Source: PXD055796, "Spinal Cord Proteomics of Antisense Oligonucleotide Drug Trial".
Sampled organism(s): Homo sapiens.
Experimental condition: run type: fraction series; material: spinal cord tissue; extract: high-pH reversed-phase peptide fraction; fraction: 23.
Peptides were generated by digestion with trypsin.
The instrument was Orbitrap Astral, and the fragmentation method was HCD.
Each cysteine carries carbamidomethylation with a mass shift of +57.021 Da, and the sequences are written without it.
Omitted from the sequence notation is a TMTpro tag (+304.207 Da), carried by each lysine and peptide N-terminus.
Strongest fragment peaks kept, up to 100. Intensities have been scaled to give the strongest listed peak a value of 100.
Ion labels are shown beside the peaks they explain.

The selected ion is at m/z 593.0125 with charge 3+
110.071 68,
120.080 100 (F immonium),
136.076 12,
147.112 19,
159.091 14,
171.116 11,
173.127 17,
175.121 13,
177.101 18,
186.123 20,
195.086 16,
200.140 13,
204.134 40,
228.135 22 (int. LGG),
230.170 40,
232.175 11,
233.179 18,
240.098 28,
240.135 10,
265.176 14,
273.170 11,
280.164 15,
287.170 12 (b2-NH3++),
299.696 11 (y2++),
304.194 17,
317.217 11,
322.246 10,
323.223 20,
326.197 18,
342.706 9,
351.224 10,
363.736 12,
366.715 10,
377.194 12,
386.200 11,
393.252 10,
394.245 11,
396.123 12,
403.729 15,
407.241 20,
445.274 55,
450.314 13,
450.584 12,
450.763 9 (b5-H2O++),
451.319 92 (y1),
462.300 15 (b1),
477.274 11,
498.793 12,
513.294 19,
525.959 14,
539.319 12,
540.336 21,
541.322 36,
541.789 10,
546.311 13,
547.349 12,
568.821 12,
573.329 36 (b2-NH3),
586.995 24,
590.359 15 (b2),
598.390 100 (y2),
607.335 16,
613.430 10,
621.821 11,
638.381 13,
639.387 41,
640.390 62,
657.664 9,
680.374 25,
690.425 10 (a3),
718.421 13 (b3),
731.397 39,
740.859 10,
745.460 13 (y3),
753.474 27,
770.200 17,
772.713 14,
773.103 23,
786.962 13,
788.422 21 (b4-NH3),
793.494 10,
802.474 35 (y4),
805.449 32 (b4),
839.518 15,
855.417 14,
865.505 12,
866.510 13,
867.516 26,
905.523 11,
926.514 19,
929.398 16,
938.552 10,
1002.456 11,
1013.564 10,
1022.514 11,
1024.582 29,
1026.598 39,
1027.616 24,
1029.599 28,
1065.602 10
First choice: R(+0.98)QQSLGGFFK
P(correct): 0.90
Mods: citrullination on R1
Monoisotopic mass: 1776.0179 Da
Mass error: -1.3 ppm
Share of listed intensity explained: 26%
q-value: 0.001
Precursor neutral mass: 1776.016 Da
Residues whose order the peaks leave open: L5-G6